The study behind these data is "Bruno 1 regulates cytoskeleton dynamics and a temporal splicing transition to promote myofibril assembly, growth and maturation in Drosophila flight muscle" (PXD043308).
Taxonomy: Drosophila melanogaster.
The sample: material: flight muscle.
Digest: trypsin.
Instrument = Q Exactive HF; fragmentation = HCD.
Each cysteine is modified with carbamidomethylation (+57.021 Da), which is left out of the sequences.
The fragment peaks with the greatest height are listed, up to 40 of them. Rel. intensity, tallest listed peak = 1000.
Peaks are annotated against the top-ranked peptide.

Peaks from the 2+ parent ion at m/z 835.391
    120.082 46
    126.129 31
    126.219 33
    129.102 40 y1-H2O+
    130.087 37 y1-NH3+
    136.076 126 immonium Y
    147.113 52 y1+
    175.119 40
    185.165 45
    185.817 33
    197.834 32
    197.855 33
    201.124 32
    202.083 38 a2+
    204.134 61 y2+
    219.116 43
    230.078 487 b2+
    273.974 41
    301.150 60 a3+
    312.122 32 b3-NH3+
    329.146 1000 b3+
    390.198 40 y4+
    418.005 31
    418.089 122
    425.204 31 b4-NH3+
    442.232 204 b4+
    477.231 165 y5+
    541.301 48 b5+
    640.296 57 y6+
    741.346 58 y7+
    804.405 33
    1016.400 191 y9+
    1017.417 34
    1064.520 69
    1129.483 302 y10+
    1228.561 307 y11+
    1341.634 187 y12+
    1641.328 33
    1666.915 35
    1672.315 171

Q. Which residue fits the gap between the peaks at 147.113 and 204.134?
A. The interval measures 57.021 and matches glycine (G), residue mass 57.021.

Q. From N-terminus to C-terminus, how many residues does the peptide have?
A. 15 residues in total.

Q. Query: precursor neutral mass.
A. The calculation (m/z − 1.00728) × 2 returns 1668.767 Da.

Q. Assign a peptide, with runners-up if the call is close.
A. NDVIVLCDTYSADGK (very strong, 99%)

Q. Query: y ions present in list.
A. y1, y2, y4, y5, y6, y7, y9, y10, y11 and y12.

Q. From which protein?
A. Glutamine synthetase 1, mitochondrial (Gs1, P20477), residues 130 to 144.